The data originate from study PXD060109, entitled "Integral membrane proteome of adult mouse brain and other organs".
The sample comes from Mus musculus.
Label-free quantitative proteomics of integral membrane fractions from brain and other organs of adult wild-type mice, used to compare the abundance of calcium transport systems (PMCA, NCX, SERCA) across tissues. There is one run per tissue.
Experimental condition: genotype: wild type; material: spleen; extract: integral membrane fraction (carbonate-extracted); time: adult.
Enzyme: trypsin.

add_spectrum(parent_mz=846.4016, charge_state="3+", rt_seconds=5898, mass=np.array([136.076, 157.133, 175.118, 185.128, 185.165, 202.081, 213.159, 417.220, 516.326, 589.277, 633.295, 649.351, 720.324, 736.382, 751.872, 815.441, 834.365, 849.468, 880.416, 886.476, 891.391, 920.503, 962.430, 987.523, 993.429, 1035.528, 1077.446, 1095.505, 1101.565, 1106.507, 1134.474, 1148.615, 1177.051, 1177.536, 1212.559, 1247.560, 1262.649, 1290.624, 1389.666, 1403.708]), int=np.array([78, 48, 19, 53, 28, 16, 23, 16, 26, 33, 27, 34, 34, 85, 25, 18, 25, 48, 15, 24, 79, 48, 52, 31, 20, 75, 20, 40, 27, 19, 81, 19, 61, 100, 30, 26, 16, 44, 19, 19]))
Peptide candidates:
#1 IAYSDEVRNELLGDAGNSSENQR, high, 99%
PTMs: none; Molecular formula: C103H165N33O42; Calculated monoisotopic mass: 2536.1790 Da; Cleavages seen: 15 of 22; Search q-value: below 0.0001; Residues whose order the peaks leave open: S4-V7, R8-E10, S19-E20, N21-Q22
Fragment ions: y1 (175.12), y3 (417.22), y5 (633.30), y6 (720.32), y7 (834.37), y8 (891.39), y9 (962.43), y10 (1077.45), y11 (1134.47), y12 (1247.56), y16^2+ (880.42), y20^2+ (1095.51), y21^2+ (1177.05), y22^2+ (1212.56), b2 (185.13), b10 (1177.54), b10^2+ (589.28), b11 (1290.62), b12 (1403.71), a2 (157.13), int NS (202.08), immonium Y (136.08)
Likely co-fragmented peptide: VLFRPSDATNSSNLDALSSNTSLK (3+, m/z 846.43): b2 (213.16), b4 (516.33), y6 (649.35), y7 (736.38), b7 (815.44), y8 (849.47), b8 (886.48), y9 (920.50), b9 (987.52), y10 (1035.53), b10 (1101.57), y11 (1148.62), y12 (1262.65), b13 (1389.67)